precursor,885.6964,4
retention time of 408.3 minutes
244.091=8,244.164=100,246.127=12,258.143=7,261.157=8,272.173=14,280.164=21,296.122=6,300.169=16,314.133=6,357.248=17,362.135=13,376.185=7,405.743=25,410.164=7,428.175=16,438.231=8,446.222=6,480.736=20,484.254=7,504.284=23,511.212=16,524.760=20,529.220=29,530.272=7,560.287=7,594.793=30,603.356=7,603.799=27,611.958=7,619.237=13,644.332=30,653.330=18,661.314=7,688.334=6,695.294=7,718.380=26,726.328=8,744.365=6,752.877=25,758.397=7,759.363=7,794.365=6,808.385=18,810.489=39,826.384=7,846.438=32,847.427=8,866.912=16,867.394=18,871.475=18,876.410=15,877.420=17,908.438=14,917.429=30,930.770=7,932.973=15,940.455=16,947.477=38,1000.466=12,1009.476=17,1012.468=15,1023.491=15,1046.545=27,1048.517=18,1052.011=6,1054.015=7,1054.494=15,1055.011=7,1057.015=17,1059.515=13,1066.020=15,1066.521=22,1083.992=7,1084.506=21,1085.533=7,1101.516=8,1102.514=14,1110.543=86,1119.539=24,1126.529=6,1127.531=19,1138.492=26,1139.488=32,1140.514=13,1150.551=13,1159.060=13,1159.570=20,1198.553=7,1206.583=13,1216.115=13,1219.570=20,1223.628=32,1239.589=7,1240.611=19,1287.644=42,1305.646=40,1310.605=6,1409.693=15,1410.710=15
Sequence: VEPHSFTHLASVPDTNTPSLWIYTQDVM[Oxidation]IPK, 0.99
Mods: oxidation on M28
Formula: C161H243N39O49S
Theoretical neutral mass: 3538.7443 Da
Precursor error: +3.5 ppm
Share of listed intensity explained: 58%
Bond coverage: 18 of 30
Peaks accounted for: 244.091: QD internal | 244.164: y2 | 258.143: ASV internal | 272.173: LW-CO internal | 296.122: PDT-H2O internal | 300.169: LW internal | 314.133: PDT internal | 357.248: y3 | 362.135: DVM[Oxidation] internal | 428.175: PDTN internal | 484.254: PSLW internal | 504.284: y4 | 524.760: b9^2 | 529.220: PDTNT internal | 560.287: b10^2 | 594.793: b11-H2O^2 | 603.356: y5 | 603.799: b11^2 | 611.958: b17^3 | 644.332: b12-H2O^2 | 653.330: b12^2 | 718.380: y6 | 759.363: b14^2 | 846.438: y7 | 866.912: b16^2 | 908.438: b17-H2O^2 | 917.429: b17^2 | 947.477: y8 | 1000.466: b19-H2O^2 | 1009.476: b19^2 | 1046.545: y9-CH4SO | 1048.517: b9 | 1057.015: b20-H2O^2 | 1066.020: b20^2 | 1066.521: b20^2+i | 1110.543: y9 | 1119.539: b10 | 1150.551: b21-NH3^2 | 1159.060: b21^2 | 1159.570: b21^2+i | 1206.583: b11 | 1223.628: y10 | 1287.644: b12-H2O | 1305.646: b12 | 1409.693: y11

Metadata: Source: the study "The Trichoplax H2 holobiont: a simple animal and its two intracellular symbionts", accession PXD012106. The sample derives from Trichoplax sp. H2. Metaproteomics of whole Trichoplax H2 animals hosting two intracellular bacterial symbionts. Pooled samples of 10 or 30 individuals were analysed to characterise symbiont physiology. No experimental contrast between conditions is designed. FASP digestion of pooled Trichoplax (10 or 30 animals), 0.8-3 ug peptide, nanoLC 75 cm C18 column with 460 min gradient, Q Exactive Plus. Enzyme: trypsin. Fragmentation was done with HCD.